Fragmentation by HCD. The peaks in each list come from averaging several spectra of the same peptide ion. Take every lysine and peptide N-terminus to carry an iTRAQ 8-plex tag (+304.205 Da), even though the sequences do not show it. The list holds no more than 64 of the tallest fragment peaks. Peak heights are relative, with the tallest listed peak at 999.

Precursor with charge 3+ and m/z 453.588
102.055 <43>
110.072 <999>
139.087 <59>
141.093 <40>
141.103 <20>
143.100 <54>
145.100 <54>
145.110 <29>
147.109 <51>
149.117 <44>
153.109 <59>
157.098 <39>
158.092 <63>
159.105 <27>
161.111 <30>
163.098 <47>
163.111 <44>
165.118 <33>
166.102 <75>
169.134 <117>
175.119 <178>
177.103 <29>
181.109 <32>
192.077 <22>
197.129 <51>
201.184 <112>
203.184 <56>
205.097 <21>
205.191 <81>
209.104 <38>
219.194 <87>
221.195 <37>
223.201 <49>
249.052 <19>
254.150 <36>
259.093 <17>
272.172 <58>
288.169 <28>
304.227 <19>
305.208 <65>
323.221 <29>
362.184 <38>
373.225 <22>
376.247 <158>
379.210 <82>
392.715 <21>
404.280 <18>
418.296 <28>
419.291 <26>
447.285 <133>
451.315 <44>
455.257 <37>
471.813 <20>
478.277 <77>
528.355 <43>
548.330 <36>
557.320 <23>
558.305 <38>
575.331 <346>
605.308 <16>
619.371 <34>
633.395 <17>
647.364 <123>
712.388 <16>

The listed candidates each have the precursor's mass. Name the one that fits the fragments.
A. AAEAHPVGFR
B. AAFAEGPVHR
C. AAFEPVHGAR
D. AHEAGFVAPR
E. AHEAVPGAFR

Selected: A, AAEAHPVGFR.

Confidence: secure, 99%
Interpreted peaks:
y1 175.119
y3 379.210
y4 478.277
y5 575.331
y5^2+ 288.169
y6 712.388
b1 376.247
b2 447.285
b4 647.364
b5^2+ 392.715
y1-NH3 158.092
y3-NH3 362.184
a2 419.291
a3 548.330
a4 619.371
internal VG 157.098
internal PV-CO 169.134
internal GF-CO 177.103
internal AH-CO 181.109
internal PV 197.129
internal GF 205.097
internal AH 209.104
internal PVG 254.150
imm. E 102.055
imm. H 110.072
whole tag 305.208